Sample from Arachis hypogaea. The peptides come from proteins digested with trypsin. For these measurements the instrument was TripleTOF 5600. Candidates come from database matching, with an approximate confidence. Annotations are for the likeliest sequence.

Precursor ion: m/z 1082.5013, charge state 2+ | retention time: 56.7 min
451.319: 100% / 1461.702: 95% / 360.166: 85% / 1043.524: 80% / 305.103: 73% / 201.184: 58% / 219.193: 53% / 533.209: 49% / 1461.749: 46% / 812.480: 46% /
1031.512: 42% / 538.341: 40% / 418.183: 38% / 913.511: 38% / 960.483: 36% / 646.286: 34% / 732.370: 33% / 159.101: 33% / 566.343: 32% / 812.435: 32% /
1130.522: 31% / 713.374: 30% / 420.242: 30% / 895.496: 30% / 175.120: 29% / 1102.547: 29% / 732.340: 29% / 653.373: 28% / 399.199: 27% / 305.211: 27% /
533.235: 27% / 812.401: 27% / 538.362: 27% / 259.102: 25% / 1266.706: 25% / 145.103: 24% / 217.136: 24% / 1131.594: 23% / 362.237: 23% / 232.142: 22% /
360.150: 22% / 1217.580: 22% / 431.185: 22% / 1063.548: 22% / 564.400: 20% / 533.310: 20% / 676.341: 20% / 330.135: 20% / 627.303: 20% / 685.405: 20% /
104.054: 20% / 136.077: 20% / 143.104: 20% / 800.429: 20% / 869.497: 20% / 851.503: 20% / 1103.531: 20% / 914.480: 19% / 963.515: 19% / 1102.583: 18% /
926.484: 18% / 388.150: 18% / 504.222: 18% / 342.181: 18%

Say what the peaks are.
y1 +K(+304.21): 451.319
y2 +S: 538.341
y3 +D: 653.373
y4 +F: 800.429
y5 +N: 914.480
y6 +E: 1043.524
y8 +SS: 1217.580
y10 +PF: 1461.702
b2 +(+42.01)-MM: 305.103
b3 +L: 418.183
b4 +D: 533.209
b5 +L: 646.286
immonium M: 104.054
cleaved tag: 305.211

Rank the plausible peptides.
1) (+42.01)-MMLDLGPFSSENFDSK(+304.21) [99%]